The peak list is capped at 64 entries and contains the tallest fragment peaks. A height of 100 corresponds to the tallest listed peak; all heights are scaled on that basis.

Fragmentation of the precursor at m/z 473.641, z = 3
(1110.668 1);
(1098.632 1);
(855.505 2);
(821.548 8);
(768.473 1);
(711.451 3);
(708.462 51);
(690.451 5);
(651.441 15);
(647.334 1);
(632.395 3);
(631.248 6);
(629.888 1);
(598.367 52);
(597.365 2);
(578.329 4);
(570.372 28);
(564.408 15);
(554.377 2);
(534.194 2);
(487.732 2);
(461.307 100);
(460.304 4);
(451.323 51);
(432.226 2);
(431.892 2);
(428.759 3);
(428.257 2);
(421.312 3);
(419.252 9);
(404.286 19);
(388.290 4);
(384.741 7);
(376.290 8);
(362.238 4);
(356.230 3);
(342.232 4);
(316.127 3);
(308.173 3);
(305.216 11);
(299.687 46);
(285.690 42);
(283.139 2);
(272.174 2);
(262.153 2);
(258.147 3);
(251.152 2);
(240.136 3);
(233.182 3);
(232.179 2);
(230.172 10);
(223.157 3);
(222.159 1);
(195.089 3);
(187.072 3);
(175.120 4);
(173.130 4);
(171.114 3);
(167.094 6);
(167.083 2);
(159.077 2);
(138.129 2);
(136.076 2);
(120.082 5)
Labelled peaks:
451.323	y1
564.408	y2
651.441	y3
708.462	y4
821.548	y5
404.286	b1
461.307	b2
598.367	b3
299.687	b3^2
711.451	b4
356.230	b4^2
768.473	b5
384.741	b5^2
855.505	b6
428.257	b6^2
690.451	y4-18
419.252	b6-18^2
376.290	a1
570.372	a3
167.094	internal GH-28
171.114	internal IG
195.089	internal GH
223.157	internal HI-28
240.136	internal IGS-18
251.152	internal HI
258.147	internal IGS
308.173	internal GHI
305.216	tag ion
Peptide: [TMTpro]-VGHIGSLK[TMTpro] (firm, 99%)
Modifications: a TMTpro tag on the N-terminus and a TMTpro tag on K8; Formula: C52[13C]14H113N13[15N]4O16; Theoretical neutral mass: 1417.8902 Da; Backbone bonds with an ion: 7 of 7; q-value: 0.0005; Protein match: Intermembrane lipid transfer protein VPS13A (Vps13a, Q5H8C4); Residues: 59-66

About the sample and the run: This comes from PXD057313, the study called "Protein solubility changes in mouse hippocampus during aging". Taxon: Mus musculus. Experimental condition: run type: fraction series; material: hippocampus; fraction: 15. Protease used: trypsin. The mass spectrometer used was Orbitrap Exploris 480, with HCD as the fragmentation method.